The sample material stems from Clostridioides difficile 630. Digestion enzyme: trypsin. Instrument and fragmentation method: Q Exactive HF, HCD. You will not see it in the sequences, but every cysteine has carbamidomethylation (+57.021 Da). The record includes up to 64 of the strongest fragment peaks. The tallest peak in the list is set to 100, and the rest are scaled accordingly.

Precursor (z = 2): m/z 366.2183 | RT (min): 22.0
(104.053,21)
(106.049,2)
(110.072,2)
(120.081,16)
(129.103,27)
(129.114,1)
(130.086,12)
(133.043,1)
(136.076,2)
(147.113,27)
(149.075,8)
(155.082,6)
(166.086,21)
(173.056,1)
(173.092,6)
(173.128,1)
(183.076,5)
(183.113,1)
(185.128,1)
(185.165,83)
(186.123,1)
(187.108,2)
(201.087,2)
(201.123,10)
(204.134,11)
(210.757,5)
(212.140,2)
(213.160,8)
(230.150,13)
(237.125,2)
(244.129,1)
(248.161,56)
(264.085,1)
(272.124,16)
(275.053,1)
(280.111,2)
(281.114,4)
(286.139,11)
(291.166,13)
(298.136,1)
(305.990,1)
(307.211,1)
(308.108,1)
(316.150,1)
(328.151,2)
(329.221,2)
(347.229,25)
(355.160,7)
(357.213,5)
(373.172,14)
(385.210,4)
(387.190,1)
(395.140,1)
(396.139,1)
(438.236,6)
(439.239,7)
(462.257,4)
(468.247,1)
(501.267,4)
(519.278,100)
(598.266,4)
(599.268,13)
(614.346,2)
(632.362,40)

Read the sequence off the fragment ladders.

The precursor at m/z 366.2183 with charge 2+ has a neutral mass of 730.422 Da.

Start at 19.018 (water plus a proton) and follow the y series from the C-terminus:
y1 147.113: +128.095 = K
y2 248.161: +101.048 = T
y3 347.229: +99.068 = V
y4 462.257: +115.028 = D
y5 519.278: +57.021 = G
y6 632.362: +113.084 = L/I
Between the last y ion and the whole peptide (MH+): 99.07 = V

With a proton (1.007) as the starting point, the b ladder from the N-terminus reads:
b2 213.160: +212.153 = a mass that would fit L/I + V
b4 385.210: +172.050 = a mass that would fit D + G
What is left from the last b ion to MH+ less water: 328.21 = an unresolved gap

The peptide VIGDVTK is the match, with a theoretical mass of 730.423 Da. The mass differences alone cannot distinguish L from I.

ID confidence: 0.99
Fragment annotation: 519.278 [y5], 185.165 [a2], 248.161 [y2], 632.362 [y6], 147.113 [y1], 129.103 [y1-H2O], 347.229 [y3], 272.124 [internal-GDV], 373.172 [internal-GDVT], 230.150 [y2-H2O], 130.086 [y1-NH3], 286.139 [internal-IGD], 201.123 [internal-VT], 213.160 [b2], 357.213 [prec-H2O 2+], 501.267 [y5-H2O], 385.210 [b4], 462.257 [y4], 329.221 [y3-H2O], 614.346 [y6-H2O], 173.128 [internal-VT-CO], 173.056 [internal-GD], 316.150 [internal-DVT], 183.113 [internal-VT-H2O]